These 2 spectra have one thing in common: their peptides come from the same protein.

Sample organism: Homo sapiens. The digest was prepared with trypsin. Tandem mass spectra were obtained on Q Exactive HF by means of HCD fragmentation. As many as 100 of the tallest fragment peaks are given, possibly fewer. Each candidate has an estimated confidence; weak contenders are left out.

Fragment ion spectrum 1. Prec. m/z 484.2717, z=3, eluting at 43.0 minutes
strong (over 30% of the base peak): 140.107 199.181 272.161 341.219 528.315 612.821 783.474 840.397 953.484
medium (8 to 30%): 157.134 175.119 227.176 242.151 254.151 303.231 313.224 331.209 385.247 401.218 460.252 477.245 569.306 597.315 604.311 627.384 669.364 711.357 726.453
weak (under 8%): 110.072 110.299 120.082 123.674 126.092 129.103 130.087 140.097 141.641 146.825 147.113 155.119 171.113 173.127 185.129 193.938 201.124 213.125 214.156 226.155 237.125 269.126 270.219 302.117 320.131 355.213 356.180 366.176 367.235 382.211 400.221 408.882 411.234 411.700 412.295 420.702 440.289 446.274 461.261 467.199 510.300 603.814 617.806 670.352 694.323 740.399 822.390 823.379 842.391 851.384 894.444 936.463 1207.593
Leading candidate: IISK(prop)IENHEGVR
Certainty: high
Annotation:
y_1: 175.119
y_3: 331.209
y_4: 460.252
y_5: 597.315
y_6: 711.357
y_6^2: 356.180
y_7: 840.397
y_7^2: 420.702
y_8: 953.484
y_8^2: 477.245
y_9^2: 569.306
y_10^2: 612.821
y_10^3: 408.882
y_11^2: 669.364
b_2: 227.176
y_6-NH3: 694.323
y_7-H2O: 822.390
y_7-NH3: 823.379
y_7-H2O^2: 411.700
y_8-NH3: 936.463
y_10-H2O^2: 603.814
y_10-NH3^2: 604.311
a_2: 199.181
int. IS-CO: 173.127
int. IS: 201.124
int. SK(prop)-H2O: 254.151
int. SK(prop): 272.161
int. ISK(prop)-H2O: 367.235
int. ISK(prop): 385.247
immonium H: 110.072

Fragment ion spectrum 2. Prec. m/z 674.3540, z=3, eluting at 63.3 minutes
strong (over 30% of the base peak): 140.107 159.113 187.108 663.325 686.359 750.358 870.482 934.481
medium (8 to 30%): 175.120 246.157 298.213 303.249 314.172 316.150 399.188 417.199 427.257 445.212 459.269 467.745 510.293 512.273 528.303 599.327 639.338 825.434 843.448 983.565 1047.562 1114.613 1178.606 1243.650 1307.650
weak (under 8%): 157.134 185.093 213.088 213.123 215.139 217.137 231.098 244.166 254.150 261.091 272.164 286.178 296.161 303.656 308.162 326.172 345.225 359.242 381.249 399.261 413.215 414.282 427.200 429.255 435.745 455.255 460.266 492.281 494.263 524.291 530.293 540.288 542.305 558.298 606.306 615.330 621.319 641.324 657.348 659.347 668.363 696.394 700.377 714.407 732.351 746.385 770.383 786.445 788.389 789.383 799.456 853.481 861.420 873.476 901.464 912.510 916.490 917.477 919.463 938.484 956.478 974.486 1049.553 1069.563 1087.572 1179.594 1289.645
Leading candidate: SVETLK(prop)EMIK(prop)SGM(ox)NVAR
Certainty: high
Annotation:
y_1: 175.120
y_2: 246.157
y_3: 345.225
y_4: 459.269
y_5: 606.306
y_5^2: 303.656
y_6: 663.325
y_7: 750.358
y_8: 934.481
y_8^2: 467.745
y_9: 1047.562
y_9^2: 524.291
y_10: 1178.606
y_11: 1307.650
y_12^2: 746.385
b_2: 187.108
b_3: 316.150
b_4: 417.199
b_6: 714.407
b_7: 843.448
b_8: 974.486
b_9: 1087.572
y_5-CH4SO: 542.305
y_6-CH4SO: 599.327
y_7-CH4SO: 686.359
y_7-H2O: 732.351
y_8-CH4SO: 870.482
y_8-CH4SO^2: 435.745
y_9-CH4SO: 983.565
y_10-CH4SO: 1114.613
y_11-CH4SO: 1243.650
y_11-H2O: 1289.645
b_4-H2O: 399.188
b_5-H2O: 512.273
b_6-H2O: 696.394
b_7-H2O: 825.434
b_8-H2O: 956.478
b_9-H2O: 1069.563
a_2: 159.113
int. ET-H2O: 213.088
int. TL: 215.139
int. ET: 231.098
int. EM: 261.091
int. K(prop)E-CO: 286.178
int. K(prop)E-H2O: 296.161
int. LK(prop): 298.213
int. K(prop)E: 314.172
int. TLK(prop)-H2O: 381.249
int. TLK(prop): 399.261
int. K(prop)EM-H2O: 427.200
int. LK(prop)E: 427.257
int. MIK(prop): 429.255
int. K(prop)EM: 445.212
int. ETLK(prop): 528.303
int. LK(prop)EM: 558.298

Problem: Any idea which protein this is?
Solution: Pyruvate kinase PKM (PKM, P14618).

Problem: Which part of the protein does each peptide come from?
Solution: SVETLKEMIKSGMNVAR (57-73), IISKIENHEGVR (267-278).

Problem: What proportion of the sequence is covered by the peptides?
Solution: The peptides include 29 of the 531 residues of the protein (5%).